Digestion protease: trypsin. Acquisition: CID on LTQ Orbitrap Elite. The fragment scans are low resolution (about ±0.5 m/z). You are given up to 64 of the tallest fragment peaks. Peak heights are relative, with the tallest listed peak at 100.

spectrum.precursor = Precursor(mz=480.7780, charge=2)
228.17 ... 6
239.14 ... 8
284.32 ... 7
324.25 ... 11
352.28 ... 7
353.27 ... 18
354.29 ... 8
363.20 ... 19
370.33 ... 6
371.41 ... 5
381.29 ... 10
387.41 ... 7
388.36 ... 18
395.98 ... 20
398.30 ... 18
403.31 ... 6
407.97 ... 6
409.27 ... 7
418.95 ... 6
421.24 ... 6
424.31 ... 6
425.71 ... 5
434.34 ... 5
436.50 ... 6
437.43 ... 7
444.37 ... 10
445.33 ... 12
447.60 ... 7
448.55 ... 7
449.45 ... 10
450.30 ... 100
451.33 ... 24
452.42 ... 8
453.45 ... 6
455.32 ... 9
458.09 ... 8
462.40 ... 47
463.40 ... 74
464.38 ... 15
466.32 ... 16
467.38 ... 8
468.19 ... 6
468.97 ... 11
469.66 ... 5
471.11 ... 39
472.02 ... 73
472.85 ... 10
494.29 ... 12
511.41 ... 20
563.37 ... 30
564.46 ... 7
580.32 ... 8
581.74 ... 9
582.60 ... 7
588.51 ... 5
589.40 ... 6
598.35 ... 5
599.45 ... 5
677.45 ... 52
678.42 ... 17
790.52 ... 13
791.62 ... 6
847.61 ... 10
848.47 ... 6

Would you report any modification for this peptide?
No.

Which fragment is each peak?
450.30 -> y4, 472.02 -> prec-H2O²⁺, 677.45 -> y6, 563.37 -> y5, 451.33 -> y4 M+1, 511.41 -> b5, 395.98 -> y7²⁺, 363.20 -> y3, 398.30 -> b4, 678.42 -> y6 M+1, 790.52 -> y7, 494.29 -> b5-NH3, 847.61 -> y8, 381.29 -> b4-NH3, 580.32 -> b6-H2O, 564.46 -> y5 M+1, 284.32 -> b3, 424.31 -> y8²⁺, 848.47 -> y8 M+1, 791.62 -> y7 M+1, 370.33 -> a4, 598.35 -> b6

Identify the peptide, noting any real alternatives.
LGLNLSSTR
Assignment confidence: firm

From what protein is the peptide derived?
Flagellar biosynthesis protein FlhA (flhA, A0AB74QEE4), residues 76 to 84.